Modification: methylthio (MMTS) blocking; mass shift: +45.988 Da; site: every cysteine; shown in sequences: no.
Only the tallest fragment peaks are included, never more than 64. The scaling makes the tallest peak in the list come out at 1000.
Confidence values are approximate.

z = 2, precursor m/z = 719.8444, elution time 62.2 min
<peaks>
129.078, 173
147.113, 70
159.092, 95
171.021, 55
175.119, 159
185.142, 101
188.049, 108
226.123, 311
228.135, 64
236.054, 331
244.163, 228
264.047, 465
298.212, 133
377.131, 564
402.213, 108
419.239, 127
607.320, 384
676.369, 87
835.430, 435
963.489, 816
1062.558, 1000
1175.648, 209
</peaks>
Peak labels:
y1: 175.119
y3: 419.239
y5: 607.320
y7: 835.430
y8: 963.489
y9: 1062.558
y10: 1175.648
b2: 264.047
b3: 377.131
y3-NH3: 402.213
a2: 236.054
int(VQ): 228.135
Candidates:
1) NCIVQIDSTPFR 99%
Monoisotopic mass: 1437.6745 Da
Mass error: -0.1 ppm
Explained intensity: 77%
Backbone bonds with an ion: 7 of 11
Observed mass: 1437.674 Da
Order not fixed by the main ion series: N1-C2, I6-D7, S8-T9, P10-F11

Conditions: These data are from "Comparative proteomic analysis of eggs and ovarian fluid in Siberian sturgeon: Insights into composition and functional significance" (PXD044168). Biological source: Acipenser baerii. Comparative proteomic study of eggs and ovarian fluid collected from the same five hormonally stimulated Siberian sturgeon females in the spawning season. The aim was to characterise the protein composition of both materials and identify differentially abundant proteins and their functions. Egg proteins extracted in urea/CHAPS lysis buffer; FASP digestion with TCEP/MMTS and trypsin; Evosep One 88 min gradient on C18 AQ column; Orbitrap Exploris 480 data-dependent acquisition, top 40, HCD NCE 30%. Digested with trypsin. Instrument: Orbitrap Exploris 480.